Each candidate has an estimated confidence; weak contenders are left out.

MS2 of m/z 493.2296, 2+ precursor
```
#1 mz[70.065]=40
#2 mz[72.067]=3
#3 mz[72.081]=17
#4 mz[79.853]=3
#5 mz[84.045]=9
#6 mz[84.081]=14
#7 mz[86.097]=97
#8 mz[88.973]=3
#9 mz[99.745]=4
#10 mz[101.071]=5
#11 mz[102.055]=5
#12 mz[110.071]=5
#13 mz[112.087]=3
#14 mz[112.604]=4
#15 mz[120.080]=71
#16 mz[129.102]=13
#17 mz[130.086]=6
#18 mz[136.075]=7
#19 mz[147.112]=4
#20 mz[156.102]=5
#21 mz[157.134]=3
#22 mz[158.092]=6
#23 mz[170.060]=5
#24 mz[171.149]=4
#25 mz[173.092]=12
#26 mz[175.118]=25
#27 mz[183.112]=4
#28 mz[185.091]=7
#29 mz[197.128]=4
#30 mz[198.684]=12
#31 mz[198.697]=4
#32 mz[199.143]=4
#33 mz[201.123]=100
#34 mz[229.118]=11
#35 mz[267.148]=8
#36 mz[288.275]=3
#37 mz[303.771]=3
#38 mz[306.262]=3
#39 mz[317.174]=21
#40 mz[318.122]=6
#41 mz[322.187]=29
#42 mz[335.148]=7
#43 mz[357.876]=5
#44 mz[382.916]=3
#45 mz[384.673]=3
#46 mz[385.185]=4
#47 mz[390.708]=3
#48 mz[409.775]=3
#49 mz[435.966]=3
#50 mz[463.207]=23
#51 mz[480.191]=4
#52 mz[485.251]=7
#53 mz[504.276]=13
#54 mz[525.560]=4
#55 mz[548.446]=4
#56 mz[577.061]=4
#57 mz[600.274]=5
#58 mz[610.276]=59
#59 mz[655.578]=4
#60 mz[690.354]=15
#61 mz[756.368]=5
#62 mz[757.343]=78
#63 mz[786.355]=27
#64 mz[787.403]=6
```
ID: DIFFQC[Carbamidomethyl]R (near certain)
Modified residues: carbamidomethylation on C6; Chemical formula: C44H64N12O12S; Theoretical neutral mass: 984.4487 Da; Precursor error: -4.1 ppm; Share of listed intensity explained: 57%; Protein: PID domain-containing protein (G4LX29); Position in protein: 17-23; Species: Schistosoma mansoni; Stretches of unproven order: D1-I2
Fragment assignments:
```
#1 mz[70.065]=40 [?]
#2 mz[72.067]=3 [?]
#3 mz[72.081]=17 [?]
#4 mz[79.853]=3 [?]
#5 mz[84.045]=9 [imm(Q-NH3)]
#6 mz[84.081]=14 [?]
#7 mz[86.097]=97 [imm(L/I)]
#8 mz[88.973]=3 [?]
#9 mz[99.745]=4 [?]
#10 mz[101.071]=5 [imm(Q)]
#11 mz[102.055]=5 [?]
#12 mz[110.071]=5 [?]
#13 mz[112.087]=3 [imm(R-NH3)]
#14 mz[112.604]=4 [?]
#15 mz[120.080]=71 [imm(F)]
#16 mz[129.102]=13 [?]
#17 mz[130.086]=6 [?]
#18 mz[136.075]=7 [?]
#19 mz[147.112]=4 [?]
#20 mz[156.102]=5 [?]
#21 mz[157.134]=3 [?]
#22 mz[158.092]=6 [y1-NH3]
#23 mz[170.060]=5 [?]
#24 mz[171.149]=4 [?]
#25 mz[173.092]=12 [?]
#26 mz[175.118]=25 [y1]
#27 mz[183.112]=4 [?]
#28 mz[185.091]=7 [?]
#29 mz[197.128]=4 [?]
#30 mz[198.684]=12 [?]
#31 mz[198.697]=4 [?]
#32 mz[199.143]=4 [?]
#33 mz[201.123]=100 [a2]
#34 mz[229.118]=11 [b2]
#35 mz[267.148]=8 [?]
#36 mz[288.275]=3 [?]
#37 mz[303.771]=3 [?]
#38 mz[306.262]=3 [?]
#39 mz[317.174]=21 [?]
#40 mz[318.122]=6 [y2-NH3]
#41 mz[322.187]=29 [?]
#42 mz[335.148]=7 [y2]
#43 mz[357.876]=5 [?]
#44 mz[382.916]=3 [?]
#45 mz[384.673]=3 [?]
#46 mz[385.185]=4 [?]
#47 mz[390.708]=3 [?]
#48 mz[409.775]=3 [?]
#49 mz[435.966]=3 [?]
#50 mz[463.207]=23 [y3]
#51 mz[480.191]=4 [?]
#52 mz[485.251]=7 [?]
#53 mz[504.276]=13 [?]
#54 mz[525.560]=4 [?]
#55 mz[548.446]=4 [?]
#56 mz[577.061]=4 [?]
#57 mz[600.274]=5 [?]
#58 mz[610.276]=59 [y4]
#59 mz[655.578]=4 [?]
#60 mz[690.354]=15 [?]
#61 mz[756.368]=5 [?]
#62 mz[757.343]=78 [y5]
#63 mz[786.355]=27 [?]
#64 mz[787.403]=6 [?]
```

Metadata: Species: Schistosoma mansoni. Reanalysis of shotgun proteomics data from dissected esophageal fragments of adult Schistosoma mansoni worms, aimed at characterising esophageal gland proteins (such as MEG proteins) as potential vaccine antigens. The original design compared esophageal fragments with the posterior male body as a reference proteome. Proteins were proteolysed with trypsin. Run on Q Exactive HF.